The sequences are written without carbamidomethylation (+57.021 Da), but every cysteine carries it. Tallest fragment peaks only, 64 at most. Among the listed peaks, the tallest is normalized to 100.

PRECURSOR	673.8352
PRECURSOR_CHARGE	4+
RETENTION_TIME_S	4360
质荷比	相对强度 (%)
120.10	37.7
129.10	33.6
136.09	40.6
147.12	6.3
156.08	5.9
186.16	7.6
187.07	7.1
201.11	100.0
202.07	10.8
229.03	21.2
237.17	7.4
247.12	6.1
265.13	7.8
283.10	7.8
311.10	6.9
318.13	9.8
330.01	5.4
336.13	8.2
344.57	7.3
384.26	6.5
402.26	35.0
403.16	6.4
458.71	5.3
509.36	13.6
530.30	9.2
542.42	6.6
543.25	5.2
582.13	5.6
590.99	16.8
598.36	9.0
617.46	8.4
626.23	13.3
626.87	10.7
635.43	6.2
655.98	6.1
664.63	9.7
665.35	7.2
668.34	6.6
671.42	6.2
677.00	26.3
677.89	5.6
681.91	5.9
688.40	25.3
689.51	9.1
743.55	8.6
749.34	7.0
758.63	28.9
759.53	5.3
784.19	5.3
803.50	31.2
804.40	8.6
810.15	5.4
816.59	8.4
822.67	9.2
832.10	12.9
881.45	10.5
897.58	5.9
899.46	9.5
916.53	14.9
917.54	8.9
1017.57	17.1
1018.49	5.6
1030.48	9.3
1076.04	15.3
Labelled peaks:
mz,ion
147.12,y1
402.26,y4
530.30,y5
688.40,y7
803.50,y8
916.53,y9
1017.57,y10
509.36,y10(2+)
590.99,y11(2+)
626.23,y12(2+)
677.00,y13(2+)
758.63,y14(2+)
832.10,y15(2+)
897.58,y16(2+)
229.03,b2
899.46,b9
1030.48,b10
129.10,y1-18
384.26,y4-18
617.46,y12-18(2+)
881.45,b9-18
201.11,a2
120.10,imm. F
136.09,imm. Y
403.16,y4 M+1
689.51,y7 M+1
804.40,y8 M+1
917.54,y9 M+1
1018.49,y10 M+1
Top hit: DIEGKPTASMFYTAYTLDGTKPGTK
Confidence: confident, 99%
PTMs: none
Theoretical neutral mass: 2691.3102 Da
Error: +0.6 ppm
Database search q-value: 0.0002
Neutral mass: 2691.312 Da

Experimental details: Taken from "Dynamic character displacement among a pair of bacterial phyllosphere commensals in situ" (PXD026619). Species in the dataset: Rhizobium sp. Leaf68 and Sphingomonas sp. Leaf257. Enzyme used for proteolysis: trypsin. Acquisition: HCD on Orbitrap Fusion. Fragments were measured at unit resolution, so match them within 0.5 m/z.